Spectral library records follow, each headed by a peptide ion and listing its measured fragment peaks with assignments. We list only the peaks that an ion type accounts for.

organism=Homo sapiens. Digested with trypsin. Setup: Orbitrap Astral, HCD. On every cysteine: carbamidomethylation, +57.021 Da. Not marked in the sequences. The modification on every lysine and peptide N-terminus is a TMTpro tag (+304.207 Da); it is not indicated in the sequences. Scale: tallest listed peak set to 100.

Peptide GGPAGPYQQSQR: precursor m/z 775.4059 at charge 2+
112.086 19 Imm-R-NH3
158.094 23 y1-NH3
175.119 100 y1
305.212 53 cleaved tag
362.235 29 b1
419.259 44 b2
518.266 19 y4
559.354 37 a4
587.347 31 b4
644.369 78 b5
906.440 20 y7
963.459 41 y8
1032.541 22 b8
1131.552 50 y10
1188.568 22 y11
Estimated probability: 99%

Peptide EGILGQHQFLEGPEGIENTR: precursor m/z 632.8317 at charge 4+
110.071 38 Imm-H
112.086 9 Imm-R-NH3
120.080 11 Imm-F
155.081 30 int. GP
175.119 17 y1
199.108 11 int. PE-CO
227.102 14 int. PE
259.139 7 y2-NH3
266.124 7 int. QH
284.124 15 int. EGP
316.671 7 y5^2+
390.211 23 y3
434.255 12 b1
458.229 6 y8^2+
491.277 20 b2
519.250 47 y4
520.298 19 b7^2+
575.324 10 b8-H2O^2+
584.324 100 b8^2+
604.362 25 b3
657.858 87 b9^2+
689.357 73 y6
714.402 14 b10^2+
717.449 21 b4
778.920 10 b11^2+
798.426 12 b12-H2O^2+
800.384 19 y7-H2O
801.376 7 y7-NH3
807.429 8 b12^2+
818.400 27 y7
902.523 25 b6
915.445 8 y8
1039.584 9 b7
Estimated probability: 99%